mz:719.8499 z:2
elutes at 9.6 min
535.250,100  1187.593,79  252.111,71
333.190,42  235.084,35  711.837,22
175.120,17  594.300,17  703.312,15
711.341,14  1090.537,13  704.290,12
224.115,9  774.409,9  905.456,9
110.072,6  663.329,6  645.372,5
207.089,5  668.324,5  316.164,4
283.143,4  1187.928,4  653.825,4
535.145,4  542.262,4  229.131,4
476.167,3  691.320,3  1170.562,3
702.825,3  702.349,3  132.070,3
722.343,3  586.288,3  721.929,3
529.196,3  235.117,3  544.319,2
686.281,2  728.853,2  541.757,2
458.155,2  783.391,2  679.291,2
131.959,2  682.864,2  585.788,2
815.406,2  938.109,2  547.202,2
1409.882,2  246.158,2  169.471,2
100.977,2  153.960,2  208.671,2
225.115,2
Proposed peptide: NHPGQMETAANIR
Assignment confidence: firm
Mods: none | Chemical formula: C58H95N21O20S | Calculated monoisotopic mass: 1437.6783 Da | Precursor mass error: +4.8 ppm | Backbone bonds with an ion: 7 of 12 | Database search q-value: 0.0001 | Source protein: Fumarase/histidase, N-terminal (DEACI_1139, A0A8S0XAZ0) | Position in protein: 264-276 | Taxon: Acididesulfobacillus acetoxydans
Peaks accounted for: y(11) = 1187.59 | b(2) = 252.11 | b(2)-NH3 = 235.08 | precursor-NH3^2 isotope = 711.84 | y(1) = 175.12 | y(11)^2 = 594.30 | precursor-NH3^2 = 711.34 | y(10) = 1090.54 | a(2) = 224.12 | y(7) = 774.41 | y(8) = 905.46 | immonium H = 110.07 | y(6) = 645.37 | internal PGQ = 283.14 | y(12)-H2O^2 = 653.83 | y(11)-NH3 = 1170.56 | y(11)-NH3^2 isotope = 586.29 | y(5) = 544.32 | y(11)-NH3^2 = 585.79

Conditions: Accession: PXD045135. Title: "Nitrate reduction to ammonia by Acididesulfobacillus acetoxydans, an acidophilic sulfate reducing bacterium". The sample derives from Acididesulfobacillus acetoxydans. Recorded for this sample: strain: DSM 29876; material: cells; medium: anoxic basal medium with glycerol and yeast extract; time: mid-exponential phase; treatment: sulfate as electron acceptor (20 mM sulfate). Protein cleavage by trypsin. Instrument: Orbitrap Exploris 480 (fragmentation by HCD).